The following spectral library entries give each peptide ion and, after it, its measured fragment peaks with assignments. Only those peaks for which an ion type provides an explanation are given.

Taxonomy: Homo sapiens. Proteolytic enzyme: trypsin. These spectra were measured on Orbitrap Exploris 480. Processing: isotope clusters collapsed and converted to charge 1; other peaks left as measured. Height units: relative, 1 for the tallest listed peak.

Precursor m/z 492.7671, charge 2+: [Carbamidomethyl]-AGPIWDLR
799.451/1.00 (y6)
589.312/0.42 (y4)
288.204/0.30 (y2)
856.473/0.28 (y7)
186.088/0.22 (b2)
158.093/0.17 (a2)
702.398/0.16 (y5)
175.120/0.11 (y1)
255.146/0.10 (a3)
159.093/0.08 (imm W)
403.232/0.07 (y3)
Confidence: 0.85